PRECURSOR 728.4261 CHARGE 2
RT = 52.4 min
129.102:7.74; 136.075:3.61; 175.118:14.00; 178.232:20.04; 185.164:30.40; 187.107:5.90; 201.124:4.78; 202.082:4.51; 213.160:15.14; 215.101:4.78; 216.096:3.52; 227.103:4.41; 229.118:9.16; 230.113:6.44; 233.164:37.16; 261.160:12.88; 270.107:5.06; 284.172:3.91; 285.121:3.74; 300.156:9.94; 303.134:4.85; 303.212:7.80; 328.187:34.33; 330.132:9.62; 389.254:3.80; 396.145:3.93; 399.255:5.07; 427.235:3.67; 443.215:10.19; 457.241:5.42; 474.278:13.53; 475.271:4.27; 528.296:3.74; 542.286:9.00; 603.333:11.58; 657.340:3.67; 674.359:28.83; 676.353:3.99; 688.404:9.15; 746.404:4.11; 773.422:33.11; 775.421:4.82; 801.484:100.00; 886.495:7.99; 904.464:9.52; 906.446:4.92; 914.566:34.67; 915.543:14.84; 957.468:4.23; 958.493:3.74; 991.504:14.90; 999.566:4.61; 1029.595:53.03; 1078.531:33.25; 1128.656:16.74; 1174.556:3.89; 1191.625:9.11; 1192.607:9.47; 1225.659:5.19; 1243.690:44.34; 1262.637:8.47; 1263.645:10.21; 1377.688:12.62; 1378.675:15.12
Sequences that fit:
- VLDVDLPTTITLR [0.99]
Chemical formula: C65H114N16O21 | Precursor mass error: +2.2 ppm | Share of listed intensity explained: 48% | Bonds covered: 7 of 12 | Source protein: Uncharacterized protein (I4F81_004901, A0ACC3BWR1) | Location: 181-193 | Neutral mass: 1454.838 Da
Peaks accounted for: y1 175.118; a2 185.164; internal-DV-28 187.107; internal-LD-28 201.124; b2 213.160; internal-DV 215.101; internal-LD 229.118; internal-PTT 300.156; b3 328.187; internal-DVD 330.132; y3 389.254; internal-LDVD 443.215; b5 542.286; y7 801.484; y8 914.566; y9 1029.595; y10 1128.656; y11 1243.690

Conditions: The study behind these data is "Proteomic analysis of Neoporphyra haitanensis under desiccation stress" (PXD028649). The sample derives from Pyropia haitanensis. Recorded for this sample: material: thalli; treatment: hydrated (control). The proteins were cleaved with trypsin. Acquisition: HCD on Orbitrap Fusion Lumos.